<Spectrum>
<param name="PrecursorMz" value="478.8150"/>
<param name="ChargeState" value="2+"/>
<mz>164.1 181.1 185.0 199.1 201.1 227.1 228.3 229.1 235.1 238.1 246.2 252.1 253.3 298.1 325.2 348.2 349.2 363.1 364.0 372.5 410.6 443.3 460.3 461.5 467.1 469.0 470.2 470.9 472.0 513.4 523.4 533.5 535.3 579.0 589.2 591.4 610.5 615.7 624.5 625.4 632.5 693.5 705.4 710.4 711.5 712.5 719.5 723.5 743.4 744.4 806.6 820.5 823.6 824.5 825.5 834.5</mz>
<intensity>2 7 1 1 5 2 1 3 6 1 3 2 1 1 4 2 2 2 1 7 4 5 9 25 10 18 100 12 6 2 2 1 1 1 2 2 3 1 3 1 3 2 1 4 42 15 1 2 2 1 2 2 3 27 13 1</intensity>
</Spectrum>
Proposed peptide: K[+4.0251]ISTVVSSK[+4.0251] 99%
Formula: C41H69[2H]8N11O14 | Monoisotopic mass: 955.6154 Da | Precursor mass error: +0.1 ppm | Bond coverage: 4 of 8 | Source protein: Signal recognition particle 14 kDa protein (SRP14, P37108) | Organism: Homo sapiens | Measured neutral mass: 955.615 Da
Peak assignments: b2-NH3 229.1; b2 246.2; y3 325.2; p-H2O++ 470.2; y6 624.5; y6 isotope 625.4; b6 632.5; y7 711.5; y7 isotope 712.5; y8 824.5; y8 isotope 825.5

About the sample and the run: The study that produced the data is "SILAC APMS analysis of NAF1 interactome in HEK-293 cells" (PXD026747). Sample species: Homo sapiens. Experimental condition: strain: Flp-In T-REx 293; material: cells; time: 3 h induction. The sample was digested using trypsin. Spectra from LTQ Orbitrap Elite. Fragment tolerance: 0.5 m/z.